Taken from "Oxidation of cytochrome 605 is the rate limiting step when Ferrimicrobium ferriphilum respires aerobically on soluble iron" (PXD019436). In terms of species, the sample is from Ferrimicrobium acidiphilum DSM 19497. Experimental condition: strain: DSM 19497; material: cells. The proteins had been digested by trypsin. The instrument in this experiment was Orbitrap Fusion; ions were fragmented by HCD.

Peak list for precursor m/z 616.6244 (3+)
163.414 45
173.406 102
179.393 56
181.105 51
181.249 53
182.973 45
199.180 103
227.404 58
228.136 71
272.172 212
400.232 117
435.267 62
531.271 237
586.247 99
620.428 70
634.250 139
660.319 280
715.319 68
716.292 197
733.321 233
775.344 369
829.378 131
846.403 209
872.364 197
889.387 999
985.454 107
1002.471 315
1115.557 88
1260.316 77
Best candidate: FDDNAAVLINDQ[Deamidated]MQPR (very high, 99%)
Elemental formula: C78H122N22O28S
Mass error: -0.3 ppm
Intensity explained: 81%
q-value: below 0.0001
Protein match: Large ribosomal subunit protein uL14 (rplN, A0A0D8FYR2)
Stretches of unproven order: F1-A6, P15-R16
Ions assigned: y2 at 272.172 | y3 at 400.232 | y4 at 531.271 | y5 at 660.319 | y6 at 775.344 | y7 at 889.387 | y8 at 1002.471 | y9 at 1115.557 | b6 at 634.250 | b7 at 733.321 | b8 at 846.403 | y7-NH3 at 872.364 | y8-NH3 at 985.454 | b7-NH3 at 716.292 | b8-NH3 at 829.378 | int(IN) at 228.136